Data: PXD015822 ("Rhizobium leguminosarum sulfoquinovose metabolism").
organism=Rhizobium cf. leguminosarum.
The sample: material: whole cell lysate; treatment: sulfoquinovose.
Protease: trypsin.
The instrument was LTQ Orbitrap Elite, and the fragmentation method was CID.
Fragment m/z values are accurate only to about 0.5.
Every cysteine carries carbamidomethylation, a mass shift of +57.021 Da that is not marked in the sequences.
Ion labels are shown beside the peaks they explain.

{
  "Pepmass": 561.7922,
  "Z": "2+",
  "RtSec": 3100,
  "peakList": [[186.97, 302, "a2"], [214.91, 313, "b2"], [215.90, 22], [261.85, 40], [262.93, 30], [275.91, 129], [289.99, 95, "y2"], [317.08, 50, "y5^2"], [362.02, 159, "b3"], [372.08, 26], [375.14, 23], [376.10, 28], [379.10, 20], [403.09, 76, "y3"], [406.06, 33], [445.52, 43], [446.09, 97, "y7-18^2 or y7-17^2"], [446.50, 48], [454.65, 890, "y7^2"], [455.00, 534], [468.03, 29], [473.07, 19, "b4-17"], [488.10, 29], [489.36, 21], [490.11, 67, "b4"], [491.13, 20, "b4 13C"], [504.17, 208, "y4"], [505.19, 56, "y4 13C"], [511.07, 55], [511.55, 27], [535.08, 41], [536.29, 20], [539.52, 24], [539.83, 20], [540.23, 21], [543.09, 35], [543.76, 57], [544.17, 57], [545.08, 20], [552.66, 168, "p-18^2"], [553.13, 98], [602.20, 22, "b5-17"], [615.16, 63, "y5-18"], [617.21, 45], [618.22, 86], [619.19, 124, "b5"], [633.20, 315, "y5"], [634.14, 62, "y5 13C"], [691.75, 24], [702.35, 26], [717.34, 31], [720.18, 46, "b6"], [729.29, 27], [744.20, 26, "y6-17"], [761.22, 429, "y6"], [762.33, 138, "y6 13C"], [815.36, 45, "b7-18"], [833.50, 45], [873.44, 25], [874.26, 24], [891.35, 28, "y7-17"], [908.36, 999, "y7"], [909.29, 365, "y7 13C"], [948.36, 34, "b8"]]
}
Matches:
  TLFQETLDR	very strong, 99%
Modifications: none; Precursor mass error: -1.6 ppm; Cleavages seen: 7 of 8; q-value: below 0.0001; Stretches of unproven order: T1-L2